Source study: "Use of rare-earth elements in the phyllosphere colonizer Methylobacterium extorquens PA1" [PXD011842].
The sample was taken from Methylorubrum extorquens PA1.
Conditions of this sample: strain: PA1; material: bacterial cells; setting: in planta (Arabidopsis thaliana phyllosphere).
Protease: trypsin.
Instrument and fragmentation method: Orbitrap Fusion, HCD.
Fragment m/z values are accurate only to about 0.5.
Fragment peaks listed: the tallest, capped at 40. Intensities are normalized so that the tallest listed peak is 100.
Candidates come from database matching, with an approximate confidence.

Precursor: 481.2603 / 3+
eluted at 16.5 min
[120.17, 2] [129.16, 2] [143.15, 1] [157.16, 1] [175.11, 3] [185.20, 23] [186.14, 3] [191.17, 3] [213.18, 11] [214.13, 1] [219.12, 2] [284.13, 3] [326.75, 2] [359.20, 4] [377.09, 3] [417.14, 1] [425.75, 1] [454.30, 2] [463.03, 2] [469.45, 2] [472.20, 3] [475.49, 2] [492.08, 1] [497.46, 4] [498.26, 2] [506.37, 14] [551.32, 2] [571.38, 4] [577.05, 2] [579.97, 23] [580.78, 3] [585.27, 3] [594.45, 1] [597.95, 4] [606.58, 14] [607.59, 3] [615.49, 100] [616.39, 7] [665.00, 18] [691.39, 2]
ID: IVAFSGNTHRPSR
Conf.: very high
Monoisotopic mass: 1440.7586 Da
Error: +0.3 ppm
Explained intensity: 78%
Cleavages seen: 8 of 12
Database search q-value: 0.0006
Precursor neutral mass: 1440.759 Da
Residues the ladder does not order: G6-N7, T8-R10, P11-S12
Ion assignments: 615.49 -> y11++, 185.20 -> a2, 579.97 -> y10++, 665.00 -> y12++, 606.58 -> y11-H2O++, 506.37 -> y9++, 213.18 -> b2, 359.20 -> y3, 377.09 -> y6++, 175.11 -> y1, 284.13 -> b3, 463.03 -> y8++, 120.17 -> immonium F